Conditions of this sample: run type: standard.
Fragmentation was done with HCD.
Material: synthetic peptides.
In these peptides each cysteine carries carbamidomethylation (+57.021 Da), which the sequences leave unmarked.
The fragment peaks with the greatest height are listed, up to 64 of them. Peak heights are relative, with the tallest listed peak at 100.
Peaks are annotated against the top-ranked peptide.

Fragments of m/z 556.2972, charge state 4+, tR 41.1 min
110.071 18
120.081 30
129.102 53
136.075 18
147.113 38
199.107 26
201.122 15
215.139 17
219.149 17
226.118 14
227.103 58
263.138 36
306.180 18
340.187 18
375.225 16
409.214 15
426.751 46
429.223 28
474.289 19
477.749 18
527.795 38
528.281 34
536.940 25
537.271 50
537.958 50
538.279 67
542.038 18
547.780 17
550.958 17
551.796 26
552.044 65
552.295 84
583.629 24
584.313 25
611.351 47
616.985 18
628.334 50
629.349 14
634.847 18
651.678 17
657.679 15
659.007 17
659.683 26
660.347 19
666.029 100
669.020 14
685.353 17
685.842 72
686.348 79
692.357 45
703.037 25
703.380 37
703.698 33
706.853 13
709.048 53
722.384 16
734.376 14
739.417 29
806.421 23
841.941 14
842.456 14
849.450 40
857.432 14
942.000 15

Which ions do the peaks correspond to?
  666.029 y18(3+)
  552.295 precursor-NH3(4+) isotope
  686.348 b13(2+) isotope
  685.842 b13(2+)
  552.044 precursor-NH3(4+)
  227.103 b2
  129.102 y1-H2O
  709.048 y19(3+)
  628.334 b12(2+)
  611.351 y5
  426.751 y7(2+)
  692.357 y12(2+)
  147.113 y1
  739.417 y6
  199.107 a2
  551.796 precursor-H2O(4+)
  583.629 b16(3+)
  806.421 b15(2+)
  474.289 y4
  110.071 imm. H
  634.847 y11(2+)
  340.187 b3
  477.749 b9(2+)
  306.180 y5(2+)
  375.225 y3
  722.384 y6-NH3
  942.000 y17(2+)
  409.214 b4-H2O
  201.122 int. LS
  841.941 y15(2+)

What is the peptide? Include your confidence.
PELSLGNKDTSLDIQHVLDK
How sure: firm, 99%
Next best: nothing close

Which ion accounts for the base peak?
m/z 666.029: y18(3+), the last 18 residues (LSLGNKDTSLDIQHVLDK), charge 3+.

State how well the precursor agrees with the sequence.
+0.3 ppm, based on a calculated m/z of 556.2970.

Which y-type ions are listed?
y1, y3, y4, y5, y6, y7, y11, y12, y15, y17, y18 and y19.

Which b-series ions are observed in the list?
b2, b3, b9, b12, b13, b15 and b16.